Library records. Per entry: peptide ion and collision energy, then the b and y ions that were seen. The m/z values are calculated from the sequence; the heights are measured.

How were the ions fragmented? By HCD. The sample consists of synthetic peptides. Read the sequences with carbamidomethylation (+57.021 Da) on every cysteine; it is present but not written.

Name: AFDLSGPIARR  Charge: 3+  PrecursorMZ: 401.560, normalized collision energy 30
175.12	105	y(1)
219.11	91	b(2)
306.70	53	y(5)²⁺
331.22	3	y(2)
334.14	72	b(3)
335.21	137	y(6)²⁺
378.73	366	y(7)²⁺
402.26	14	y(3)
435.27	719	y(8)²⁺
492.78	999	y(9)²⁺
566.32	153	y(10)²⁺
612.39	21	y(5)
669.42	25	y(6)
756.45	48	y(7)

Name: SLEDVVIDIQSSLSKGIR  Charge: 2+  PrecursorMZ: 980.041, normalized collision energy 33
175.12	164	y(1)
201.12	328	b(2)
330.17	126	b(3)
345.22	160	y(3)
445.19	640	b(4)
544.26	590	b(5)
544.82	22	y(10)²⁺
560.35	154	y(5)
602.34	74	y(11)²⁺
643.33	360	b(6)
658.88	131	y(12)²⁺
673.44	60	y(6)
708.41	155	y(13)²⁺
756.41	68	b(7)
757.95	146	y(14)²⁺
760.47	128	y(7)
815.46	94	y(15)²⁺
847.50	373	y(8)
871.44	97	b(8)
879.98	104	y(16)²⁺
975.56	563	y(9)
984.52	33	b(9)
1088.64	463	y(10)
1203.67	999	y(11)
1316.75	996	y(12)
1415.82	591	y(13)
1514.89	28	y(14)
1629.92	29	y(15)

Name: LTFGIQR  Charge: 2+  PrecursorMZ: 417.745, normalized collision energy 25
175.12	30	y(1)
215.14	251	b(2)
303.18	46	y(2)
310.68	151	y(5)²⁺
361.20	29	y(6)²⁺
416.26	47	y(3)
419.23	10	b(4)
473.28	370	y(4)
532.31	1	b(5)
620.35	999	y(5)
721.40	289	y(6)

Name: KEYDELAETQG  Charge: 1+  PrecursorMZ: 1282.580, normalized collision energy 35
204.10	110	y(2)
258.14	325	b(2)
305.15	164	y(3)
421.21	418	b(3)
434.19	41	y(4)
505.23	71	y(5)
536.24	925	b(4)
618.31	41	y(6)
665.28	665	b(5)
747.35	30	y(7)
778.36	999	b(6)
849.40	900	b(7)
862.38	33	y(8)
978.44	713	b(8)
1079.49	319	b(9)
1207.55	132	b(10)

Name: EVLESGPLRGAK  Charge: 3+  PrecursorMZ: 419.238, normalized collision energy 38
138.09	165	y(3)²⁺
147.11	440	y(1)
216.14	77	y(4)²⁺
218.15	41	y(2)
229.12	129	b(2)
275.17	152	y(3)
321.21	662	y(6)²⁺
342.20	12	b(3)
349.72	576	y(7)²⁺
393.24	518	y(8)²⁺
431.27	222	y(4)
457.76	133	y(9)²⁺
514.30	72	y(10)²⁺
544.36	310	y(5)
641.41	543	y(6)
698.43	570	y(7)
785.46	999	y(8)
914.51	266	y(9)

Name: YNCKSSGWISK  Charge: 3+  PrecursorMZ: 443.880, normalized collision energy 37
147.11	539	y(1)
234.14	999	y(2)
278.11	125	b(2)
347.23	316	y(3)
438.14	29	b(3)
446.75	66	y(8)²⁺
526.76	99	y(9)²⁺
533.31	74	y(4)
583.78	20	y(10)²⁺
590.33	131	y(5)
677.36	179	y(6)
764.39	351	y(7)
892.49	140	y(8)

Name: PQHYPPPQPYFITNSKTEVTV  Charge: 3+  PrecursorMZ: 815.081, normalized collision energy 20
110.07	18	immonium H
118.09	120	y(1)
219.13	897	y(2)
226.12	45	b(2)
318.20	56	y(3)
360.68	107	b(6)²⁺
363.18	92	b(3)
409.20	80	b(7)²⁺
473.23	873	b(8)²⁺
521.76	133	b(9)²⁺
526.24	375	b(4)
548.29	30	y(5)
603.29	474	b(10)²⁺
619.83	35	y(11)²⁺
623.29	104	b(5)
676.39	56	y(6)
676.82	751	b(11)²⁺
701.37	31	y(12)²⁺
720.35	104	b(6)
733.37	590	b(12)²⁺
749.89	705	y(13)²⁺
763.42	148	y(7)
783.89	267	b(13)²⁺
840.91	84	b(14)²⁺
862.45	74	y(15)²⁺
877.46	256	y(8)
884.43	64	b(15)²⁺
910.98	123	y(16)²⁺
945.46	811	b(8)
948.48	63	b(16)²⁺
959.50	212	y(17)²⁺
978.51	575	y(9)
999.00	57	b(17)²⁺
1063.52	299	b(18)²⁺
1091.59	279	y(10)
1113.05	999	b(19)²⁺
1163.58	139	b(20)²⁺
1205.57	79	b(10)
1238.66	267	y(11)
1352.64	41	b(11)
1401.73	48	y(12)
1498.78	203	y(13)

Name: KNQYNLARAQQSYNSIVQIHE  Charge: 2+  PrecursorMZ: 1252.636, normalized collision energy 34
243.15	23	b(2)
285.12	999	y(2)
371.20	31	b(3)
398.20	191	y(3)
526.26	142	y(4)
534.27	17	b(4)
594.32	18	b(10)²⁺
625.33	138	y(5)
648.31	19	b(5)
658.35	15	b(11)²⁺
701.86	38	b(12)²⁺
738.41	16	y(6)
761.39	28	b(6)
783.39	41	b(13)²⁺
825.45	28	y(7)
840.42	88	b(14)²⁺
883.93	164	b(15)²⁺
939.49	19	y(8)
940.47	127	b(16)²⁺
988.53	44	b(8)
990.01	103	b(17)²⁺
1054.04	116	b(18)²⁺
1059.57	22	b(9)
1102.55	31	y(9)
1110.58	66	b(19)²⁺
1179.11	54	b(20)²⁺
1187.63	46	b(10)
1189.58	28	y(10)

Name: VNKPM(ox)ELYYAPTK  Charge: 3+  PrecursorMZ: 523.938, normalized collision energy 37
147.11	194	y(1)
173.11	7	y(3)²⁺
208.63	4	y(4)²⁺
214.12	63	b(2)
248.16	180	y(2)
290.16	7	y(5)²⁺
293.65	2	b(5)²⁺
342.21	9	b(3)
345.21	999	y(3)
358.18	18	b(6)²⁺
371.69	6	y(6)²⁺
414.72	6	b(7)²⁺
416.25	327	y(4)
439.27	2	b(4)
496.25	2	b(8)²⁺
566.27	4	y(9)²⁺
579.31	216	y(5)
586.30	36	b(5)
613.30	3	b(10)²⁺
614.80	152	y(10)²⁺
678.85	43	y(11)²⁺
715.34	62	b(6)
735.87	22	y(12)²⁺
742.38	190	y(6)
828.43	24	b(7)
855.46	39	y(7)
984.50	51	y(8)
991.49	12	b(8)
1131.54	18	y(9)
1228.59	71	y(10)

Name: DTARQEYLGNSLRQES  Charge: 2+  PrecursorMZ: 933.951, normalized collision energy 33
106.05	12	y(1)
217.08	71	b(2)
235.09	5	y(2)
288.12	7	b(3)
363.15	22	y(3)
444.22	97	b(4)
519.25	29	y(4)
572.28	25	b(5)
574.77	7	b(10)²⁺
618.29	26	b(11)²⁺
632.34	34	y(5)
701.32	113	b(6)
719.37	45	y(6)
752.88	151	b(13)²⁺
790.39	19	y(13)²⁺
816.91	37	b(14)²⁺
825.91	62	y(14)²⁺
833.41	54	y(7)
864.38	62	b(7)
876.44	999	y(15)²⁺
881.43	239	b(15)²⁺
890.43	465	y(8)
977.47	84	b(8)
1003.52	74	y(9)
1034.49	37	b(9)
1148.53	32	b(10)
1166.58	115	y(10)
1235.57	28	b(11)
1295.62	39	y(11)
1348.65	14	b(12)
1423.68	23	y(12)